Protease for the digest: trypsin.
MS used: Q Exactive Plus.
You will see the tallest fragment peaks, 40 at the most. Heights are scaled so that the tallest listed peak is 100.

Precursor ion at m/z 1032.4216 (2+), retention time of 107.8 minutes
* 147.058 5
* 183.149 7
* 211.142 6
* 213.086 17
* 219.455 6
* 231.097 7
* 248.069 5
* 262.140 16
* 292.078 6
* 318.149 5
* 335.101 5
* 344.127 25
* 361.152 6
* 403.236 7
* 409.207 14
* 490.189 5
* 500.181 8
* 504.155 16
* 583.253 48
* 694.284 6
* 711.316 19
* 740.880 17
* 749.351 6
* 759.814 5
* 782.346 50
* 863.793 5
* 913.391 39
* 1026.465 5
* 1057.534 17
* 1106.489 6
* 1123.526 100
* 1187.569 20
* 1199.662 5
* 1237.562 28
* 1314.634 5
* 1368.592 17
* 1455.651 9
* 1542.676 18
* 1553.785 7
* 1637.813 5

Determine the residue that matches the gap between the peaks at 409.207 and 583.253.
Gap of 174.046 observed, consistent with residue mass 174.046 for cysteine (C) with propionamide.

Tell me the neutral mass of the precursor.
From (m/z − 1.00728) × 2 we get 2062.829 Da.

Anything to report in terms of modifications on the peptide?
Yes, record carbamidomethylation on C4 and propionamide on C14.

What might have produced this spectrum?
ETMC(+57.02)SSMNPIMAQC(+71.04)FDK
Estimated probability: 90%

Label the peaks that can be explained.
1123.526: y9, 782.346: y6, 583.253: y4, 913.391: y7, 1237.562: y10, 344.127: b3-H2O, 711.316: y5, 1542.676: y13, 1368.592: y11, 213.086: b2-H2O, 504.155: b4-H2O, 262.140: y2, 409.207: y3, 1455.651: y12, 231.097: b2, 183.149: PI-CO internal, 694.284: y5-NH3, 211.142: PI internal, 292.078: MC(+57.02) internal, 1106.489: y9-NH3, 248.069: C(+57.02)S internal, 1026.465: y8, 335.101: C(+57.02)SS internal

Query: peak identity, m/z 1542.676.
You are looking at y13 at m/z 1542.676, which corresponds to the last 13 residues (SSMNPIMAQCFDK), charge 1+.

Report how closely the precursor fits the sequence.
The calculated m/z comes out at 1032.4218, for an error of -0.2 ppm.

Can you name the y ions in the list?
y2, y3, y4, y5, y6, y7, y8, y9, y10, y11, y12 and y13.